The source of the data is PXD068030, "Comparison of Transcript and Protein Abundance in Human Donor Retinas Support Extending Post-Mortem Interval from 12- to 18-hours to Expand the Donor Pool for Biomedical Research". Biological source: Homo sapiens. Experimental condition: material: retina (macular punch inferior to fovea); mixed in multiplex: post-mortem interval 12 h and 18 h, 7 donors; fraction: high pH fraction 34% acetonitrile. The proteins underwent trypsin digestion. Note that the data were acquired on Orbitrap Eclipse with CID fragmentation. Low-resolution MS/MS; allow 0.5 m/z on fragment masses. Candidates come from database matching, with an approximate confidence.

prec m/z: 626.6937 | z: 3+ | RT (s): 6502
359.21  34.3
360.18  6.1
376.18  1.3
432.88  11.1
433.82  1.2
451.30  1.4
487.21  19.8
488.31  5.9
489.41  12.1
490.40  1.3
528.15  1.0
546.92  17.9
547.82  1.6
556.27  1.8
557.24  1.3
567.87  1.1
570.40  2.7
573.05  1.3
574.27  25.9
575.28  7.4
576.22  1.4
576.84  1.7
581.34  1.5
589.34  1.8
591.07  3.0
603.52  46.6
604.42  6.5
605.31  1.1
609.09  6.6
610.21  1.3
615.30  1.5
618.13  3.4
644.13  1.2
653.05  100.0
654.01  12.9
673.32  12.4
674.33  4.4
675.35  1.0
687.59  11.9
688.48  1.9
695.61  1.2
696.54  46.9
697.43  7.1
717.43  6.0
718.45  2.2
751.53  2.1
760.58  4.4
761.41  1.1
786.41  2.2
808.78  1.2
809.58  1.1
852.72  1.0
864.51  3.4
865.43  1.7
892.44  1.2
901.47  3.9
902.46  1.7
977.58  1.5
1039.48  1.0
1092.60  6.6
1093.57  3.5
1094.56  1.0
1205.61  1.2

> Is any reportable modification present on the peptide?
Yes, it is modified: a TMTpro tag on the N-terminus.

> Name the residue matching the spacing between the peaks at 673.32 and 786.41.
gap=113.09; residue=leucine or isoleucine (L/I); residue mass=113.08

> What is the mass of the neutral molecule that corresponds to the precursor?
Mass (neutral) 1877.059 Da, computed as (m/z − 1.00728) × 3.

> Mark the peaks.
ion	m/z
y3	359.21
y3 iso1	360.18
b5^2+	432.88
y4	487.21
y4 iso1	488.31
b6^2+	489.41
b7^2+	546.92
y5	574.27
y5 iso1	575.28
b8^2+	603.52
b9^2+	653.05
y6	673.32
y6 iso1	674.33
b10-H2O^2+	687.59
b10^2+	696.54
b4	717.43
b4 iso1	718.45
b11-H2O^2+	751.53
b11^2+	760.58
y7	786.41
b5	864.51
b5 iso1	865.43
y8	901.47
y8 iso1	902.46
b7	1092.60
b7 iso1	1093.57

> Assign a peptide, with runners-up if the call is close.
  (+304.21)-GLELFLDLVSQPSR - very high, 99%

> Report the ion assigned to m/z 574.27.
Assignment for m/z 574.27: y5, i.e. the last 5 residues (SQPSR), charge 1+.

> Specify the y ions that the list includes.
y3, y4, y5, y6, y7 and y8.

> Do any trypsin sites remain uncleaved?
Zero.

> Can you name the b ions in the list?
b4, b5, b6, b7, b8, b9, b10 and b11.